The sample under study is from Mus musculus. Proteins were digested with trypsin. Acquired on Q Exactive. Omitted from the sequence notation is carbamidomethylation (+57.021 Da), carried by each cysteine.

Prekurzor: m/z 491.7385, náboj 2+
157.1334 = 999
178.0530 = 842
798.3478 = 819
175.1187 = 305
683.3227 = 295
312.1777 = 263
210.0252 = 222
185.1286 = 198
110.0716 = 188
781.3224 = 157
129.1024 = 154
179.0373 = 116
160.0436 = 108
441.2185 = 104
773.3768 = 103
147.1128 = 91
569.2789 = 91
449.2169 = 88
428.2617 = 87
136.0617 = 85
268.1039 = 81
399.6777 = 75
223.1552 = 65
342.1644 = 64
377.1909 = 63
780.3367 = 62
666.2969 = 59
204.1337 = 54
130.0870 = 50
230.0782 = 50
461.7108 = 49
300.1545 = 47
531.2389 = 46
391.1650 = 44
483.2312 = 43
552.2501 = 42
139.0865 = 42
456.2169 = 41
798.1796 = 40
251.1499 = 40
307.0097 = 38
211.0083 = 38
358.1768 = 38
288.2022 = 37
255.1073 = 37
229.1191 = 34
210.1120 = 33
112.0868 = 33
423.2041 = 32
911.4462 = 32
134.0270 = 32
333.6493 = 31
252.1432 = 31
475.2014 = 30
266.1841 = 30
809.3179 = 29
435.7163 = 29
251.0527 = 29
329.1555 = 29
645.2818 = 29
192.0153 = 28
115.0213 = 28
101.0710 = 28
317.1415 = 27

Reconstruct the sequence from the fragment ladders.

The precursor appears at m/z 491.7385 with charge 2+; its neutral mass is 981.462 Da.

Series: y; read from: C-terminus; start: water plus a proton (19.018):
y1 175.1187: +156.1009 = R
y2 312.1777: +137.0590 = H
y3 441.2185: +129.0408 = E
y4 569.2789: +128.0604 = Q
y5 683.3227: +114.0438 = N
y6 798.3478: +115.0251 = D
Going from the last y ion to the whole peptide (MH+): 184.12 = a gap (could be A + L/I, in either order)

With a proton (1.007) as the starting point, the b ladder from the N-terminus reads:
b2 185.1286: +184.1213 = a gap (could be A + L/I, in either order)
b3 300.1545: +115.0259 = D

The steps fix <184.1213>DNQEHR, where a mass stands for residues that they leave open.

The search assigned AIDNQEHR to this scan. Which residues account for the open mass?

The gap of 184.1213 is AI, calculated 184.121.
Total: 981.463 Da calculated, 981.462 Da from the precursor.

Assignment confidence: almost certain
Explained peaks: 101.0710 (imm Q); 110.0716 (imm H); 112.0868 (imm R-NH3); 157.1334 (a2); 175.1187 (y1); 185.1286 (b2); 229.1191 (int ID); 230.0782 (int DN); 300.1545 (b3); 312.1777 (y2); 333.6493 (y5-NH3++); 342.1644 (y5++); 391.1650 (y6-NH3++); 399.6777 (y6++); 441.2185 (y3); 456.2169 (y7++); 552.2501 (y4-NH3); 569.2789 (y4); 666.2969 (y5-NH3); 683.3227 (y5); 780.3367 (y6-H2O); 781.3224 (y6-NH3); 798.3478 (y6)